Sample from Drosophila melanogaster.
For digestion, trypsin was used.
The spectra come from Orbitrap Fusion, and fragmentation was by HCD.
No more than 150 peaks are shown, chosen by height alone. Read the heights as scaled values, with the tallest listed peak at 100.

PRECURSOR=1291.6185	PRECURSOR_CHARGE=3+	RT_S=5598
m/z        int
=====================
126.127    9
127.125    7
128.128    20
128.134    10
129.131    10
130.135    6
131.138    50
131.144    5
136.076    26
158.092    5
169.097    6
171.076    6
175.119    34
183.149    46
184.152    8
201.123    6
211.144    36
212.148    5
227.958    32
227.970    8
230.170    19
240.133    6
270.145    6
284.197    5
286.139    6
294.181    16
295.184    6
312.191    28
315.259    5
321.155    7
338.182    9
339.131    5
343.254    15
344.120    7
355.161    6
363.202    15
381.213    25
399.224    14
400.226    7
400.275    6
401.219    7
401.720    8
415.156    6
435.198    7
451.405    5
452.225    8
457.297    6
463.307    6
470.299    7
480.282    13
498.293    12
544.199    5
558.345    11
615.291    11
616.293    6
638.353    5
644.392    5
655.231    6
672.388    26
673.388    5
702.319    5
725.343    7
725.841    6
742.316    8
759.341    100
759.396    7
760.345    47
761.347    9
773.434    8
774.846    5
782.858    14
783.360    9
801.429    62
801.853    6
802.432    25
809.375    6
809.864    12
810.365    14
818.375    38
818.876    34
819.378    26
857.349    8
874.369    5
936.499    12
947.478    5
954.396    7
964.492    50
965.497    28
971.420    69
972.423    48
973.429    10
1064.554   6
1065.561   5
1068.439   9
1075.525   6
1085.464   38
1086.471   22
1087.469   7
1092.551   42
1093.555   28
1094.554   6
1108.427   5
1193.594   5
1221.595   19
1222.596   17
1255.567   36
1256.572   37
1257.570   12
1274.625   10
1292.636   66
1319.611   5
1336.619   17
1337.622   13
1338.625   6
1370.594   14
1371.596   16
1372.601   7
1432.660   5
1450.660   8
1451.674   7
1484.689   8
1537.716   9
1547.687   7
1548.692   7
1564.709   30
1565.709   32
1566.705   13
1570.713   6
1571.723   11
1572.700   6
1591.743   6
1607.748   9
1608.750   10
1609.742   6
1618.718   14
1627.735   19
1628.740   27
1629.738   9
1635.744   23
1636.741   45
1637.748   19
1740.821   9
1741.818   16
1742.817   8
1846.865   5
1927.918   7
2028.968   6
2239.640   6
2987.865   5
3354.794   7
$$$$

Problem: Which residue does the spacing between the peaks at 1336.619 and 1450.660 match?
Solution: Peak-to-peak difference 114.041; matches asparagine (N), residue mass 114.043.

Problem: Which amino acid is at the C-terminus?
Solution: R, arginine.

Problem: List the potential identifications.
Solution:
  (tmt)-LGGTNEYQEDNNAPITSVIGSLDGLNPDGSYNYR - 99%

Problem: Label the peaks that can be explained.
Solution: reporter ion (126.127), reporter ion (127.125), reporter ion (128.128), reporter ion (128.134), reporter ion (129.131), reporter ion (130.135), reporter ion (131.138), reporter ion (131.144), imm Y (136.076), y1-NH3 (158.092), internal AP (169.097), y1 (175.119), internal PI-CO (183.149), internal PI-CO M+1 (184.152), internal SL (201.123), internal PI (211.144), internal PI M+1 (212.148), whole tag (230.170), internal LDG (286.139), internal PIT-H2O (294.181), internal PIT-H2O M+1 (295.184), internal PIT (312.191), a1 (315.259), y2-NH3 (321.155), y2 (338.182), b1 (343.254), internal DNN (344.120), internal PITS (399.224), internal PITS M+1 (400.226), b2 (400.275), internal DNNA (415.156), y3-NH3 (435.198), y3 (452.225), b3 (457.297), internal PITSV (498.293), b4 (558.345), y4 (615.291), y4 M+1 (616.293), a5 (644.392), b5 (672.388), b5 M+1 (673.388), y5 (702.319), y6-NH3 (742.316), y6 (759.341), y6 M+1 (760.345), y6 M+2 (761.347), a6 (773.434), b6 (801.429), b6 M+1 (802.432), y7-NH3 (857.349), y7 (874.369), a7 (936.499), y8-NH3 (954.396), b7 (964.492), b7 M+1 (965.497), y8 (971.420), y8 M+1 (972.423), y8 M+2 (973.429), a8 (1064.554), a8 M+1 (1065.561), y9-NH3 (1068.439), b8-NH3 (1075.525), y9 (1085.464), y9 M+1 (1086.471), y9 M+2 (1087.469), b8 (1092.551), b8 M+1 (1093.555), b8 M+2 (1094.554), a9 (1193.594), b9 (1221.595), b9 M+1 (1222.596), y11 (1255.567), y11 M+1 (1256.572), y11 M+2 (1257.570), b10 (1336.619), b10 M+1 (1337.622), b10 M+2 (1338.625), y12 (1370.594), y12 M+1 (1371.596), y12 M+2 (1372.601), b11-H2O (1432.660), b11 (1450.660), b11 M+1 (1451.674), b12-NH3 (1547.687), b12-NH3 M+1 (1548.692), b12 (1564.709), b12 M+1 (1565.709), b12 M+2 (1566.705), y14 (1570.713), y14 M+1 (1571.723), a13 (1607.748), a13 M+1 (1608.750), a13 M+2 (1609.742), b13-NH3 (1618.718), y15 (1627.735), y15 M+1 (1628.740), y15 M+2 (1629.738), b13 (1635.744), y16 (1740.821), y16 M+1 (1741.818), y16 M+2 (1742.817)

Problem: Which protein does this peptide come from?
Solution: RE02040p (TwdlY, Q8IR10), residues 192 to 225.

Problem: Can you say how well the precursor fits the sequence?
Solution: A theoretical m/z of 1291.6186 puts the error at -0.1 ppm.